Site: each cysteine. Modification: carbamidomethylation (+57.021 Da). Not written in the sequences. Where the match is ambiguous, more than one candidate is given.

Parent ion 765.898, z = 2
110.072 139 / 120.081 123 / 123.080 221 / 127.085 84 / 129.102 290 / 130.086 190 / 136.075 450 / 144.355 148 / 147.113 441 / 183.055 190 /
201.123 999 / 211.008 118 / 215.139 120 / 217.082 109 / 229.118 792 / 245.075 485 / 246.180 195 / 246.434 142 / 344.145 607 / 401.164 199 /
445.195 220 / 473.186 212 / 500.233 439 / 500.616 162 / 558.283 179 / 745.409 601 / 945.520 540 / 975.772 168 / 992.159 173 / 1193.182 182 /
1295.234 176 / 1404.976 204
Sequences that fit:
1. VEDELTVGDEVVVK: 99%
Modified residues: none
Elemental formula: C66H111N15O26
Calculated monoisotopic mass: 1529.7825 Da
Intensity explained: 65%
Bonds covered: 7 of 13
Order not fixed by the main ion series: V1-E2, T6-V7, G8-V12
Matched peaks: y1-H2O 129.102; y1-NH3 130.086; y1 147.113; a2 201.123; LT internal 215.139; ED-CO internal 217.082; b2 229.118; ED internal 245.075; y2 246.180; b3 344.145; VGDE internal 401.164; a4 445.195; b4 473.186; y7 745.409; y9 945.520

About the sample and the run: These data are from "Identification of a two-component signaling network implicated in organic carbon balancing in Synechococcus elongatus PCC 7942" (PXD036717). The sample under study is from Synechococcus elongatus PCC 7942 = FACHB-805. Recorded for this sample: strain: PCC 7942; material: cells; genotype: sucrose export strain (CscB-SPS); extract: streptavidin-enriched biotinylated proteins; comparison: CikB-APEX2 bait versus parent strain without fusion. Protease: trypsin. Note that the instrument was Q Exactive. Fragment peaks have been charge-reduced to 1+ wherever their charge could be determined.